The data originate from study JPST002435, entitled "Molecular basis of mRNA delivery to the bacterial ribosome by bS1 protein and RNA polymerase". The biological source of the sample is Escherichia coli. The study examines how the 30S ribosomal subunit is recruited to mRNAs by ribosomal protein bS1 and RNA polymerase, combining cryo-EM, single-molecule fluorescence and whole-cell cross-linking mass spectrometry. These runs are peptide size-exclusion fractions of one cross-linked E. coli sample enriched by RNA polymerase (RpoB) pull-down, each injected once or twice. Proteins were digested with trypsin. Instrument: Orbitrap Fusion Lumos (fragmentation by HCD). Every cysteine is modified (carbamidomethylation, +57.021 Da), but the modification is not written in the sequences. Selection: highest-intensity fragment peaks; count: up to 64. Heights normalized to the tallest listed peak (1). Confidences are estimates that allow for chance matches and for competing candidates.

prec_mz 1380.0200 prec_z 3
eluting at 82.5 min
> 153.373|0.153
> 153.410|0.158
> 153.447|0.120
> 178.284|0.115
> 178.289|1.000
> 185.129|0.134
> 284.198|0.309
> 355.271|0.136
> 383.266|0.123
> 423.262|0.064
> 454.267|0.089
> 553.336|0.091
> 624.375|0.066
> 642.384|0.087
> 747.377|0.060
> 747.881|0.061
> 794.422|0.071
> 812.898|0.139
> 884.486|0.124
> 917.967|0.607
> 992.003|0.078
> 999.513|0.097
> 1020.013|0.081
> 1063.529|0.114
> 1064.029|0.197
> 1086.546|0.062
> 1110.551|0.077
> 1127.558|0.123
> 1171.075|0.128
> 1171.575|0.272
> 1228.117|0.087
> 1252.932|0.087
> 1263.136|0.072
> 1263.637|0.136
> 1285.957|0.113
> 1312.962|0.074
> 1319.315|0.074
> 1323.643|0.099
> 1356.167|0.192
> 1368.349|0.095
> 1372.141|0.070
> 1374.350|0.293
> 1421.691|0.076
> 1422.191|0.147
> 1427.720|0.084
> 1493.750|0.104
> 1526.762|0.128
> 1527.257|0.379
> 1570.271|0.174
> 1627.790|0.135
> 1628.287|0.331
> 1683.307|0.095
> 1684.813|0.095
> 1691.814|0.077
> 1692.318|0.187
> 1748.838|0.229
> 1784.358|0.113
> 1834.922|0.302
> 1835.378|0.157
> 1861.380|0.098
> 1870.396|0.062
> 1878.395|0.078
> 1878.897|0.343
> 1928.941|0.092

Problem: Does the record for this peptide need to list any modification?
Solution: The answer is no.

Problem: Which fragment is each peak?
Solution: 423.262 = y3; 794.422 = y6; 1323.643 = y10; 1493.750 = y12; 747.377 = y12 2+; 812.898 = y13 2+; 1834.922 = y15; 917.967 = y15 2+; 1020.013 = y17 2+; 1063.529 = y18 2+; 1127.558 = y20 2+; 1171.075 = y21 2+; 1263.136 = y23 2+; 1356.167 = y25 2+; 1421.691 = y26 2+; 1526.762 = y28 2+; 1570.271 = y29 2+; 1627.790 = y30 2+; 1691.814 = y31 2+; 1748.838 = y32 2+; 1784.358 = y33 2+; 1878.395 = y35 2+; 185.129 = b2; 284.198 = b3; 383.266 = b4; 642.384 = b7; 884.486 = b9; 999.513 = b10; 1086.546 = b11; 1427.720 = b14; 1684.813 = b17; 1683.307 = y31-NH3 2+; 553.336 = b6-H2O; 624.375 = b7-H2O; 355.271 = a4; 1374.350 = prec-NH3 3+; 747.881 = y12 2+ isotope; 1064.029 = y18 2+ isotope; 1171.575 = y21 2+ isotope; 1263.637 = y23 2+ isotope; 1422.191 = y26 2+ isotope; 1527.257 = y28 2+ isotope; 1628.287 = y30 2+ isotope; 1692.318 = y31 2+ isotope

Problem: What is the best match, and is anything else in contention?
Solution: LAVVSTANQDSPLMGEAISGASGFPIMGLDVWEHAYYLK, high